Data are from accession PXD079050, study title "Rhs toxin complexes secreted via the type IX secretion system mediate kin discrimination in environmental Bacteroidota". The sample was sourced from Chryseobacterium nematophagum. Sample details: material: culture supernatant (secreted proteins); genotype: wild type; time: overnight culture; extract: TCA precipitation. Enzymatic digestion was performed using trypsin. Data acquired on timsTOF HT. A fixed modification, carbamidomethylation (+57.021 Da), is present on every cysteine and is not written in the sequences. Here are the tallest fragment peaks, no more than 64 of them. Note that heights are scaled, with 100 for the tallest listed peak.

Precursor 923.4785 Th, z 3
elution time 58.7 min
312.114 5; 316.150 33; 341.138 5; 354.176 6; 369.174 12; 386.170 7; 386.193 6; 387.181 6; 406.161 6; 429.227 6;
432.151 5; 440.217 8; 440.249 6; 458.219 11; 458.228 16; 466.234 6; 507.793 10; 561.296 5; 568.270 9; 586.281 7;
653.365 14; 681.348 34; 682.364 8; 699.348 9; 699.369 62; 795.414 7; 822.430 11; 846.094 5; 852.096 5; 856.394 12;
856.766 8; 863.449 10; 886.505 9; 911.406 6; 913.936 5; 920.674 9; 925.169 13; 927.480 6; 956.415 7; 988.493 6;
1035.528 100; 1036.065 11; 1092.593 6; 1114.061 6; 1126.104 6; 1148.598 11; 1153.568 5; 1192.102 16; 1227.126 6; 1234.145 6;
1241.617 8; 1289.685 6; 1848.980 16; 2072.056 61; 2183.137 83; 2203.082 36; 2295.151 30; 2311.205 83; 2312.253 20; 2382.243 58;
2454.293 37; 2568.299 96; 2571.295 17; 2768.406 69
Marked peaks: y8 (886.505), y9(2+) (507.793), y18(2+) (1035.528), y19 (2183.137), y20 (2311.205), y21 (2382.243), y22(2+) (1227.126), y23 (2568.299), y23(3+) (856.766), b3 (316.150), b4 (387.181), b5 (458.228), b6 (586.281), b7 (699.369), b4-H2O (369.174), b5-H2O (440.217), b6-H2O (568.270), b7-H2O (681.348), precursor (2768.406), int DAAQ (386.170), int EEF (406.161)
Proposed sequence: TVDAAQLPFTFGEEFTKDNQGLVLK
Match confidence: 0.90
Modifications: none
Formula: C126H194N30O40
Calculated mass: 2767.4069 Da
Precursor error: +2.5 ppm
Bond coverage: 8 of 24
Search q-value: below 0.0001
Measured neutral mass: 2767.414 Da
Residues whose order the peaks leave open: T1-V2, P8-T16, D18-K25